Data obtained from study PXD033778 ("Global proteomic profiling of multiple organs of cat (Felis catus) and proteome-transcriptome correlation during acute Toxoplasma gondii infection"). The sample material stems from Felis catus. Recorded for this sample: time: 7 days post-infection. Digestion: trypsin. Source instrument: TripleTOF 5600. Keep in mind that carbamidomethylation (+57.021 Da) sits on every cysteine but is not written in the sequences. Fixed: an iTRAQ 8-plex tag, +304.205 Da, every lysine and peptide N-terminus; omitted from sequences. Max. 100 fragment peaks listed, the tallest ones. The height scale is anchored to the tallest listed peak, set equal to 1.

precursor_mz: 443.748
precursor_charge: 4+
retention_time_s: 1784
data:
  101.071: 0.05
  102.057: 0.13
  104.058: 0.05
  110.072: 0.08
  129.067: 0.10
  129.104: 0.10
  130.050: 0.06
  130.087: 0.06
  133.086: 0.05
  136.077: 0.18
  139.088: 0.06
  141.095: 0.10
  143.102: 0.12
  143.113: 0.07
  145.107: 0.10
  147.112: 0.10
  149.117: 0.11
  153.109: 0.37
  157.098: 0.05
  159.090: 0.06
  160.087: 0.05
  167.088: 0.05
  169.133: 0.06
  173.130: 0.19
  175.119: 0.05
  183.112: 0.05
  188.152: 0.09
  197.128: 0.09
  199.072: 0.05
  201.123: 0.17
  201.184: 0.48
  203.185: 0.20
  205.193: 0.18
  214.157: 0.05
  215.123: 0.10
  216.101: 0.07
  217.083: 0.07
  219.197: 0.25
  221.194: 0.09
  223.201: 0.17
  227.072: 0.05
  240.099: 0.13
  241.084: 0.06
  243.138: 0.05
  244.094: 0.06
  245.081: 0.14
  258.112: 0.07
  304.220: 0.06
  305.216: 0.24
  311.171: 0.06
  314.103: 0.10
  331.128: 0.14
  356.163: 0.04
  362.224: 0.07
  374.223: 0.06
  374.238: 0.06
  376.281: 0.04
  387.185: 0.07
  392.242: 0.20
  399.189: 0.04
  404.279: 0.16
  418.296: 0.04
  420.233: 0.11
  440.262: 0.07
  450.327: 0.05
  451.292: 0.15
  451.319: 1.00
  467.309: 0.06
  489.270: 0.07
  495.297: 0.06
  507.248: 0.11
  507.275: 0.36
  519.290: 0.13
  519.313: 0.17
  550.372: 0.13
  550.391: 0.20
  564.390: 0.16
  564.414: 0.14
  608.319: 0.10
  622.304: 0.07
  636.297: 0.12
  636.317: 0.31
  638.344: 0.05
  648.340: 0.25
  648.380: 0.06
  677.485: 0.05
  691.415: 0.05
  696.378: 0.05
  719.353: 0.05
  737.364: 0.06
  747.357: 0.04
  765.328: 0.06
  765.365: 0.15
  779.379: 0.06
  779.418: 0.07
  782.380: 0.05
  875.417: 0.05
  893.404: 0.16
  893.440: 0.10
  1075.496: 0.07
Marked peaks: 451.319 y1; 648.340 b3; 550.391 y2; 519.313 b2; 404.279 b1; 779.379 b4; 101.071 Q immonium; 376.281 a1
Peptide: VDEMSQDIVK, probability 99%
PTMs: only the fixed ones; Matched intensity: 17%; Backbone bonds with an ion: 6 of 9; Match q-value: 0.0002; From protein: Eukaryotic translation initiation factor 3 subunit H (EIF3H, A0ABI7XPR8); Protein positions: 250-259; Residues the ladder does not order: S5-I8